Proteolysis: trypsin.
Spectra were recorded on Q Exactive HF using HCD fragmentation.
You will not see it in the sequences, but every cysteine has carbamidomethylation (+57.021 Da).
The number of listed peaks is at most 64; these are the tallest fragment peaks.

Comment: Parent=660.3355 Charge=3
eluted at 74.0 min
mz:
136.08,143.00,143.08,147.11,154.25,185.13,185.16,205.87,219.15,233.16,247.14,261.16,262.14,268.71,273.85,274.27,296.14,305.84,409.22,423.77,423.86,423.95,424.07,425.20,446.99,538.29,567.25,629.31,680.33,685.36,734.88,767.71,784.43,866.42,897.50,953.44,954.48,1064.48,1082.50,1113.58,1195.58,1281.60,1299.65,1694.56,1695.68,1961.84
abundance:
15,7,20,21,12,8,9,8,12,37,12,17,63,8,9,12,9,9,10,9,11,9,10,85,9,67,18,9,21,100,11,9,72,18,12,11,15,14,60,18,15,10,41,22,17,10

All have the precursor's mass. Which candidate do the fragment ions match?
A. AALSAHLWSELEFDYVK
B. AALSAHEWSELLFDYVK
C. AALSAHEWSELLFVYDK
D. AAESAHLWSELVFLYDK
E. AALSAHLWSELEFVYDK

Choose D, AAESAHLWSELVFLYDK.

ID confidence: confident, 99%
Annotation: 685.36 y5 | 425.20 y3 | 784.43 y6 | 538.29 y4 | 262.14 y2 | 1082.50 b10 | 1299.65 y10 | 233.16 internal-FL-28 | 147.11 y1 | 680.33 b7 | 143.08 b2 | 567.25 b6 | 866.42 b8 | 1113.58 y9 | 261.16 internal-FL | 954.48 y16^2+ | 136.08 Y immonium | 1195.58 b11 | 1064.48 b10-18 | 219.15 internal-VF-28 | 247.14 internal-VF | 897.50 y7 | 953.44 b9 | 409.22 internal-SAHL | 296.14 internal-SAH